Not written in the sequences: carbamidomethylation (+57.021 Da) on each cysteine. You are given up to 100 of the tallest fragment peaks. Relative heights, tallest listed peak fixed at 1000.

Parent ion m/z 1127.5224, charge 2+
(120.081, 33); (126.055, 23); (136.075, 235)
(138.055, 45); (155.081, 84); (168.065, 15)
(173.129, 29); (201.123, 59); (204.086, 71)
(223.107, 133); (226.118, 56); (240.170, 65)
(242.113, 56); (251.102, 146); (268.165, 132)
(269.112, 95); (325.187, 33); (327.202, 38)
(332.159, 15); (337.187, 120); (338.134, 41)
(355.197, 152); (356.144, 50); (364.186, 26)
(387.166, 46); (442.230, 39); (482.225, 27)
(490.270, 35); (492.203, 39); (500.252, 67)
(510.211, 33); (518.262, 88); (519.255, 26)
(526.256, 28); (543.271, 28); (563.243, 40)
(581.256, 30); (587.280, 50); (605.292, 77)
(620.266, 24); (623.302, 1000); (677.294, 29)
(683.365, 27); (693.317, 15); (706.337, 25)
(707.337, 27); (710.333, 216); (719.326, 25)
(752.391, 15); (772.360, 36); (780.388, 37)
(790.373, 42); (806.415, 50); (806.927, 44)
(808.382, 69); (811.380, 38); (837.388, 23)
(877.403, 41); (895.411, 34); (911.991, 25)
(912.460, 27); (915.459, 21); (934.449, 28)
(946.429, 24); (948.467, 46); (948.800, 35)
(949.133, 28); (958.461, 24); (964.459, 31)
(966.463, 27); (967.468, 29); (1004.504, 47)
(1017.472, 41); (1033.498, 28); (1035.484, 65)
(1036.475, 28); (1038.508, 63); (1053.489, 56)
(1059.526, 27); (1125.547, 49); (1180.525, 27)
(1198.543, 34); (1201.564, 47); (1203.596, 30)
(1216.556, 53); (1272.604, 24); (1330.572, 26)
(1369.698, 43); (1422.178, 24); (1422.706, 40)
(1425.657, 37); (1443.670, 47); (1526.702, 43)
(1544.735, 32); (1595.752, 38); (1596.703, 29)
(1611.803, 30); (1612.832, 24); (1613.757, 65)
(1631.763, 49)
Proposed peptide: TTSGYAGGLSSAYGGLTSPGLSYS
Estimated probability: 90%
Mods: none
Molecular formula: C98H148N24O37
Backbone bonds with an ion: 14 of 23
Species: Homo sapiens
Stretches of unproven order: T1-Y5, G7-L9, G20-L21, Y23-S24
Fragment matches: 136.075 immonium Y, 155.081 internal PG, 173.129 internal LS-CO, 201.123 internal LS, 242.113 internal SPG, 251.102 y2-H2O, 268.165 internal PGL, 269.112 y2, 338.134 y3-H2O, 355.197 internal SPGL, 356.144 y3, 364.186 internal LSY, 482.225 a5, 492.203 b5-H2O, 510.211 b5, 518.262 internal PGLSY, 526.256 y5, 563.243 b6-H2O, 581.256 b6, 605.292 y6-H2O, 620.266 b7-H2O, 623.302 y6, 677.294 b8-H2O, 710.333 y7, 780.388 a9, 790.373 b9-H2O, 808.382 b9, 811.380 y8, 877.403 b10-H2O, 895.411 b10, 1035.484 b12-H2O, 1038.508 y11, 1053.489 b12, 1198.543 b13-H2O, 1201.564 y12, 1216.556 b13, 1272.604 y13, 1330.572 b15, 1425.657 b16-H2O, 1443.670 b16, 1526.702 b17-H2O, 1544.735 b17, 1613.757 b18-H2O, 1631.763 b18

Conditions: Sampled organism(s): Homo sapiens. Conditions of this sample: material: breast tumour tissue (FFPE) spiked with super-SILAC mix. The experiment used HCD for fragmentation.